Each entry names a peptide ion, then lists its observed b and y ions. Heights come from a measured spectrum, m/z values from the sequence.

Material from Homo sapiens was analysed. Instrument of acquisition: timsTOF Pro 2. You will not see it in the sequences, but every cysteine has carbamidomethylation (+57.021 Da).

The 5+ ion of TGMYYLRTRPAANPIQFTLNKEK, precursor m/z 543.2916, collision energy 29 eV
[366.716:42] y_6++, [404.250:44] y_3
[443.218:26] b_7++, [453.180:29] b_4
[518.293:87] y_4, [631.377:26] y_5
[655.837:38] b_11++, [666.370:41] y_11++
[691.356:44] b_12++, [732.425:32] y_6
[748.377:100] b_13++, [796.904:40] b_14++
[879.493:47] y_7, [914.507:11] y_16++
[991.009:17] b_17++, [1007.552:34] y_8
[1120.636:25] y_9

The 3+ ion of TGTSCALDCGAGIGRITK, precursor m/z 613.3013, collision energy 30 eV
[248.160:17] y_2, [260.124:17] b_3
[347.156:37] b_4, [361.245:15] y_3
[372.740:25] y_7++, [408.259:13] y_8++
[436.769:21] y_9++, [507.187:28] b_5
[516.785:29] y_10++, [517.346:24] y_4
[574.298:38] y_11++, [574.367:23] y_5
[578.224:30] b_6, [630.840:52] y_12++
[666.359:59] y_13++, [687.451:29] y_6
[691.308:16] b_7, [744.473:35] y_7
[746.374:100] y_14++, [789.890:50] y_15++
[795.872:28] b_16++, [806.335:11] b_8
[815.510:10] y_8, [840.414:37] y_16++
[846.396:28] b_17++, [868.925:29] y_17++
[872.531:21] y_9, [966.366:13] b_9
[1023.387:17] b_10, [1032.562:7] y_10
[1094.424:8] b_11, [1147.589:13] y_11
[1260.673:15] y_12, [1331.710:15] y_13

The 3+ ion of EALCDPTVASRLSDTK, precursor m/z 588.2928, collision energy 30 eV
[248.160:35] y_2, [314.171:33] b_3
[439.241:61] y_8++, [539.299:32] y_10++
[587.825:57] y_11++, [645.338:74] y_12++
[725.354:100] y_13++, [781.896:32] y_14++
[877.474:36] y_8, [976.542:38] y_9
[1077.590:44] y_10, [1174.643:20] y_11

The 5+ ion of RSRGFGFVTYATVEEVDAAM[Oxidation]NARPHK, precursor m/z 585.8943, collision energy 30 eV
[284.172:35] y_2, [361.706:57] y_6++
[381.224:43] y_3, [404.714:44] b_7++
[454.248:5] b_8++, [504.772:40] b_9++
[506.261:100] y_9++, [563.775:68] y_10++
[586.304:55] b_10++, [613.309:67] y_11++
[621.823:78] b_11++, [661.353:35] b_6
[672.346:97] b_12++, [677.830:4] y_12++
[721.881:29] b_13++, [722.406:59] y_6
[742.352:94] y_13++, [786.402:33] b_14++
[842.410:22] y_15++, [850.923:44] b_15++
[869.441:40] y_7, [940.478:29] y_8
[1008.537:42] b_9, [1011.515:21] y_9
[1126.542:29] y_10